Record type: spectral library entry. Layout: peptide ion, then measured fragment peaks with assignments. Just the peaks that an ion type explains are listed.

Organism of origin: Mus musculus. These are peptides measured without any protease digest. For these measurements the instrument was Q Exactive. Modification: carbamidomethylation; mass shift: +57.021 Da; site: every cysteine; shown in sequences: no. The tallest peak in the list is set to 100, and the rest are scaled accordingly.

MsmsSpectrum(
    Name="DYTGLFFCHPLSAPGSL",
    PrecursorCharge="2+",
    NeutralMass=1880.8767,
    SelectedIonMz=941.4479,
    mz=[110.072, 120.081, 136.076, 155.081, 201.123, 219.133, 242.113, 251.102, 279.098, 355.197, 373.207, 419.156, 444.243, 1038.495, 1141.487, 1185.564, 1332.626, 1420.622, 1491.644, 1509.661],
    ab=[16, 25, 34, 20, 14, 15, 18, 23, 20, 12, 100, 16, 7, 4, 5, 7, 12, 7, 12, 17],
    label=["imm. H", "imm. F", "imm. Y", "internal PG", "y2-H2O", "y2", "internal PGS", "a2", "b2", "y4-H2O", "y4", "b4-H2O", "y5", "y10", "b9", "y11", "y12", "b12-H2O", "b13-H2O", "b13"]
)
Posterior probability: 99%